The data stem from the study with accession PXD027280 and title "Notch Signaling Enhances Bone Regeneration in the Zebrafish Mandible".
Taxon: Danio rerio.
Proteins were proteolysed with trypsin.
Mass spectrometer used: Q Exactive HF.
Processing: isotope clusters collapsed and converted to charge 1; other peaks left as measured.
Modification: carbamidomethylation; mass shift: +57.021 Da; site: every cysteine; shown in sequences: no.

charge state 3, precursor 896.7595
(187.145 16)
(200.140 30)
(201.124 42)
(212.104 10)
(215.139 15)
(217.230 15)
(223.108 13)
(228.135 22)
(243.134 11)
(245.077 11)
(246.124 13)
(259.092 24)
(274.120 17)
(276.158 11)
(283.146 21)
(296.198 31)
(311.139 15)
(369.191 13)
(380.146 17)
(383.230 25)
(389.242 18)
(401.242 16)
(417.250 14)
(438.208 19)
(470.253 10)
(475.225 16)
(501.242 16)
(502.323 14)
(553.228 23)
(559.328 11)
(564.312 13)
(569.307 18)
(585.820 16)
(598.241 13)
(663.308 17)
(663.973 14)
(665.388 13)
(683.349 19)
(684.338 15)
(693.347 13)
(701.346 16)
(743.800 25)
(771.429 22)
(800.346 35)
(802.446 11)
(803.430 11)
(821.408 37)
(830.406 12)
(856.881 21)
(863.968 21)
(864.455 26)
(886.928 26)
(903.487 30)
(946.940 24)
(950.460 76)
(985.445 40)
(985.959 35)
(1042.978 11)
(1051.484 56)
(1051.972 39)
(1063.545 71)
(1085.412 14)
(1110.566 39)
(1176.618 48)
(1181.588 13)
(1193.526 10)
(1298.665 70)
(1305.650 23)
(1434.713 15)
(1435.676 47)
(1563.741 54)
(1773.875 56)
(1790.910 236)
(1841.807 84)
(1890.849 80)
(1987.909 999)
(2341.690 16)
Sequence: VTLSWNPPENDGCSEVTHYILEK
Estimated probability: 99%
Mods: only the fixed ones; Calculated monoisotopic mass: 2687.2537 Da; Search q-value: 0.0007; From protein: Titin isoform X1 (ttn.1, A0AC58GHJ4); Protein positions: 22411-22433; Precursor neutral mass: 2687.257 Da
Labelled peaks: internal TL-CO at 187.15; b2 at 201.12; internal NP at 212.10; internal TL at 215.14; internal LE at 243.13; internal SW-CO at 246.12; internal SW at 274.12; y2 at 276.16; b3-H2O at 296.20; b4-H2O at 383.23; y3 at 389.24; b4 at 401.24; internal LSWN at 501.24; y4 at 502.32; internal PPEND at 553.23; b5-H2O at 569.31; y5 at 665.39; b6-H2O at 683.35; b6-NH3 at 684.34; y6 at 802.45; y7 at 903.49; y17-H2O^2 at 985.45; y17-NH3^2 at 985.96; y18-NH3^2 at 1042.98; y18^2 at 1051.48; y12 at 1435.68; y16 at 1890.85; y17 at 1987.91